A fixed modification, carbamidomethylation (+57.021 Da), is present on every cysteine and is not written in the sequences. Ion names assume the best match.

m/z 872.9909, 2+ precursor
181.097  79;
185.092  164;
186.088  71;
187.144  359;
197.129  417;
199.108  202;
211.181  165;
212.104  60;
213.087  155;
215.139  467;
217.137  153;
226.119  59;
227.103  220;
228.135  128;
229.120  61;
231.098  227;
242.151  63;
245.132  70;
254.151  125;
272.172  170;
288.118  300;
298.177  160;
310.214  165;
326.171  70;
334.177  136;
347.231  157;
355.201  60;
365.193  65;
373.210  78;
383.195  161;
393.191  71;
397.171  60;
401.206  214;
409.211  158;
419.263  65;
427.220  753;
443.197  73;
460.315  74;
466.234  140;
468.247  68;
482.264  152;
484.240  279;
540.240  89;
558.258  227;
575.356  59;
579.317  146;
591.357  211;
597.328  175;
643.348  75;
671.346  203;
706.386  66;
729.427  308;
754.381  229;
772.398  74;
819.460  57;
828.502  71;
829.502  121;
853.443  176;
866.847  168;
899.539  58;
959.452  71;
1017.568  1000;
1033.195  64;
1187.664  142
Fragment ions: 347.231 = y3 | 460.315 = y4 | 591.357 = y5 | 706.386 = y6 | 819.460 = y7 | 1017.568 = y9 | 1187.664 = y11 | 215.139 = b2 | 197.129 = b2-H2O | 310.214 = b3-H2O | 597.328 = b6-H2O | 187.144 = a2 | 288.118 = int(TEG) | 401.206 = int(ITEG) | 427.220 = int(PTLD) | 558.258 = int(PTLDM) | 671.346 = int(PTLDML)
Top hit: ITITEGIPTLDMLTVK
Confidence: near certain
Modified residues: none; Chemical formula: C78H137N17O25S; Calculated mass: 1743.9692 Da; Mass error: -1.1 ppm; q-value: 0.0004; Cleavage: one end was not made by the enzyme; Stretches of unproven order: I1-T2, I3-E5, G6-I7, P8-T9, T14-K16

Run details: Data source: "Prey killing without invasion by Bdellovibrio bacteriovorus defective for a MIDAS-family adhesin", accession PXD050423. Sample details: organism: Escherichia coli prey with Bdellovibrio bacteriovorus predator; strain: B. bacteriovorus HD100 Δbd0875 on E. coli S17-1; material: empty bdelloplasts enriched by Percoll gradient; genotype: predator deletion of bd0875 (MIDAS adhesin). Digestion enzyme: trypsin. The instrument was Q Exactive, and the fragmentation method was HCD.